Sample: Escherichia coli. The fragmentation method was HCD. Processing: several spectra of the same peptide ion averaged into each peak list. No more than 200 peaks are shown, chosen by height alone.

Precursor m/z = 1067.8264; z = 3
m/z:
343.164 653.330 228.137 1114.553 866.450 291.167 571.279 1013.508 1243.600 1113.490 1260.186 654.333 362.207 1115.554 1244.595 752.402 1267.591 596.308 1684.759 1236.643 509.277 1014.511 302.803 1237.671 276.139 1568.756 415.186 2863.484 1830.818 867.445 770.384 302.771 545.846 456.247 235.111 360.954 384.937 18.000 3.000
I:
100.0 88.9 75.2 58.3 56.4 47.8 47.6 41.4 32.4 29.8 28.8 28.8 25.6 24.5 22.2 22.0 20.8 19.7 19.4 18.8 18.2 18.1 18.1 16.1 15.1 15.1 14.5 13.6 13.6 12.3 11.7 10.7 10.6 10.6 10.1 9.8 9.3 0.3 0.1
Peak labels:
- y3 +SGK, 291.17
- y4 +A, 362.21
- y5 +F, 509.28
- y6 +S, 596.31
- y7 +G, 653.33
- y8 +V, 752.40
- y9 +N, 866.45
- y10 +F, 1013.51
- y11 +T, 1114.55
- y12 +E, 1243.60
- b2 +[+57.0215]-VA, 228.14
- b3 +D, 343.16
- b4 +L, 456.25
- b5 +D, 571.28
- b11, 1267.59
- b14 +TEA, 1568.76
- b16 +DF, 1830.82
- int SF, 235.11
- int FQ, 276.14
- int ADLD, 415.19
- y7 M+1, 654.33
- y9 M+1, 867.45
- y10 M+1, 1014.51
- y11 M+1, 1115.55
- y12 M+1, 1244.60
Leading candidate: [+57.0215]-VADLDPSFHDLTEADFQETFNVGSFASGK (confidence 98%)
PTMs: carbamidomethylation on the N-terminus; Chemical formula: C142H205N35O50; Theoretical neutral mass: 3200.4575 Da; Matched intensity: 81%; Backbone bonds with an ion: 17 of 28; Protein match: 2-oxoglutarate dehydrogenase E1 component (sucA, P0AFG3); Residues: 120-148; Protein's organism: Escherichia coli; Order taken from the database: V1-A2, P6-L11, T12-A14, D15-F16, S27-K29